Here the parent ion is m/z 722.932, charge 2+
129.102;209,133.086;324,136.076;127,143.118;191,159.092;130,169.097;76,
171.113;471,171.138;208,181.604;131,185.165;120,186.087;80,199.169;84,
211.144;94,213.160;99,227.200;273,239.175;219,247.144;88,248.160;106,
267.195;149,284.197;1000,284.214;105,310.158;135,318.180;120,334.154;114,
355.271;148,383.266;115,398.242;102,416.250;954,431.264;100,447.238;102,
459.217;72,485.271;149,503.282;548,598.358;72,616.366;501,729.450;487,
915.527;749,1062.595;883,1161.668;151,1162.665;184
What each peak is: {"248.160": "y2 +TK", "416.250": "y4 +PA", "503.282": "y5 +S", "616.366": "y6 +L", "729.450": "y7 +L", "915.527": "y8 +W", "1062.595": "y9 +F", "1161.668": "y10 +V", "171.113": "b2 +VA", "284.197": "b3 +L", "383.266": "b4 +V", "129.102": "y1-H2O", "398.242": "y4-H2O", "485.271": "y5-H2O", "598.358": "y6-H2O", "143.118": "a2", "355.271": "a4", "169.097": "internal PA", "185.165": "internal LV-CO", "213.160": "internal LV", "247.144": "internal VF", "334.154": "internal FW", "431.264": "internal ALVF", "447.238": "internal FWL", "159.092": "immonium W", "1162.665": "y10+i"}
Ranking:
1) VALVFWLLSPATK (confident, 99%)
Chemical formula: C72H113N15O16; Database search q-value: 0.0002; Measured neutral mass: 1443.849 Da; Order not fixed by the main ion series: V1-A2, P10-A11, T12-K13

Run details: In terms of species, the sample is from Drosophila melanogaster. Experimental condition: material: ovary; extract: streptavidin-enriched biotinylated peptides. Proteins were cut into peptides with trypsin. Note that the data were acquired on Orbitrap Eclipse with HCD fragmentation.